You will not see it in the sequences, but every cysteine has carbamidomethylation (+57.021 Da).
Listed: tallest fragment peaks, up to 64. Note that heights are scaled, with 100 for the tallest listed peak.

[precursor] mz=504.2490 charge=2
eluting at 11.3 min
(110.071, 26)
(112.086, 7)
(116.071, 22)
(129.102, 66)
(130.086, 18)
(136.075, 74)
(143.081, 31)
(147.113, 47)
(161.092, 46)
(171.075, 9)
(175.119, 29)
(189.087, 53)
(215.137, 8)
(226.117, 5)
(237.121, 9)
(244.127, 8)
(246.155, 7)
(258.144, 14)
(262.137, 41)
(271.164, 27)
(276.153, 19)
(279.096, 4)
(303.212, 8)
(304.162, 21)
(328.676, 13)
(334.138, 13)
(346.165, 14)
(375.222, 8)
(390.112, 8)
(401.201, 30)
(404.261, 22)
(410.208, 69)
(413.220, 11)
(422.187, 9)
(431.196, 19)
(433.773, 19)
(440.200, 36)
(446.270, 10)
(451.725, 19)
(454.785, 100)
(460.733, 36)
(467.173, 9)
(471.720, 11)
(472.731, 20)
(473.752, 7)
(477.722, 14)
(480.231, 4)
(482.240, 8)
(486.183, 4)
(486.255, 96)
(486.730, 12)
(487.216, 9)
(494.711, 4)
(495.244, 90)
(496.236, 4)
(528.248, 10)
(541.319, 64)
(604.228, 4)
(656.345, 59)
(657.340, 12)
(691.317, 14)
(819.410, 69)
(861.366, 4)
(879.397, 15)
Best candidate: STYDHTRK 99%
Formula: C42H66N14O15
Theoretical neutral mass: 1006.4832 Da
Share of listed intensity explained: 58%
Cleavages seen: 7 of 7
Assigned peaks: imm. H at 110.071 | imm. R-NH3 at 112.086 | y1-H2O at 129.102 | y1-NH3 at 130.086 | imm. Y at 136.075 | y1 at 147.113 | a2 at 161.092 | b2-H2O at 171.075 | b2 at 189.087 | y4²⁺ at 271.164 | internal YD at 279.096 | y2 at 303.212 | y5²⁺ at 328.676 | b3-H2O at 334.138 | y6-H2O²⁺ at 401.201 | y3 at 404.261 | y6²⁺ at 410.208 | b7-H2O²⁺ at 422.187 | b7²⁺ at 431.196 | y7-H2O²⁺ at 451.725 | y7²⁺ at 460.733 | b4 at 467.173 | p-H2O²⁺ at 495.244 | y4 at 541.319 | b5 at 604.228 | y5 at 656.345 | y6 at 819.410

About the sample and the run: Source species: Homo sapiens. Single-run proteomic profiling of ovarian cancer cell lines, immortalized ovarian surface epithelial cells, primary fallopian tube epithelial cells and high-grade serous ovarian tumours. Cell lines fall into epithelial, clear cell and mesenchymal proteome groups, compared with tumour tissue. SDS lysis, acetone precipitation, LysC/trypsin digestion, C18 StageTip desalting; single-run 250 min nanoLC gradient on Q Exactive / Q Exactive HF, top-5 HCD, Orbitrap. Sample details: material: cell line; strain: 59M. The protease here was trypsin. The peptide ions were fragmented by HCD.